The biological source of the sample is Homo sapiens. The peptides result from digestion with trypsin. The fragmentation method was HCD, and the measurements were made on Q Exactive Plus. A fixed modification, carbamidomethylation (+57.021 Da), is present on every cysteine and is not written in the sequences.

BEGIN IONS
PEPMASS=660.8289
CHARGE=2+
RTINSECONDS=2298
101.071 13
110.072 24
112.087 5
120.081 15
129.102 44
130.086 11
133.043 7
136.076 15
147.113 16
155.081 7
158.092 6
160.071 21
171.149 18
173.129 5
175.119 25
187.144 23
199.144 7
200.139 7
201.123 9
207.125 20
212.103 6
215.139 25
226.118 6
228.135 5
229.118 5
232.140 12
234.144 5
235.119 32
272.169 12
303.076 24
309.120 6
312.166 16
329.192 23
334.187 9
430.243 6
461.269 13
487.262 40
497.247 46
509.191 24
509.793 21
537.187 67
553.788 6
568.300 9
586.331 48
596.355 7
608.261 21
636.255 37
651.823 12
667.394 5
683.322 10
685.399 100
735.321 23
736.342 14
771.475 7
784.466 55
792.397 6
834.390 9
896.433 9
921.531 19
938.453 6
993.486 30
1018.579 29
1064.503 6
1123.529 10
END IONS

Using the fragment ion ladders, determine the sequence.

Precursor neutral mass is 1319.643 Da (m/z 660.8289, charge state 2+).

Reading the y ions from the C-terminus, with water plus a proton (19.018) as the start:
y1 175.119: +156.101 = R
y2 232.140: +57.021 = G
y3 329.192: +97.052 = P
y4 430.243: +101.051 = T
y5 487.262: +57.019 = G
y6 586.331: +99.069 = V
y7 685.399: +99.068 = V
y8 784.466: +99.067 = V
y9 921.531: +137.065 = H
y10 1018.579: +97.048 = P
Step from the final y ion to the whole peptide (MH+): 302.07 = an open gap

The b-ion series, read from the N-terminus, with a start of 1.007 (one proton):
b ion 303.076: +302.069 = an open gap
b ion 537.187: +234.111 = a mass that would fit A + Y, or F + S, or H + P
b ion 636.255: +99.068 = V
b ion 735.321: +99.066 = V
b ion 834.390: +99.069 = V

What the steps support is <gap 302.069>PHVVVGTPGR; they leave the rest open.

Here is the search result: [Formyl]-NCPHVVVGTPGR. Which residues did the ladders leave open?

302.069 Da is [Formyl]-NC[Carbamidomethyl], whose residues add up to 302.068.
The whole peptide comes to 1319.640 Da, against 1319.643 measured.

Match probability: 90%
Fragment ions:
m/z 685.399: y7
m/z 537.187: b4
m/z 784.466: y8
m/z 586.331: y6
m/z 487.262: y5
m/z 636.255: b5
m/z 235.119: int(PH)
m/z 1018.579: y10
m/z 175.119: y1
m/z 110.072: imm H
m/z 303.076: b2
m/z 509.191: a4
m/z 735.321: b6
m/z 329.192: y3
m/z 509.793: y10++
m/z 608.261: a5
m/z 207.125: int(PH-CO)
m/z 921.531: y9
m/z 171.149: int(VV-CO)
m/z 312.166: y3-NH3
m/z 461.269: y9++
m/z 232.140: y2
m/z 651.823: parent-H2O++
m/z 834.390: b7
m/z 334.187: int(PHV)
m/z 133.043: imm C(cam)
m/z 199.144: int(VV)
m/z 155.081: int(PG)
m/z 158.092: y1-NH3
m/z 430.243: y4
m/z 667.394: y7-H2O
m/z 112.087: imm R-NH3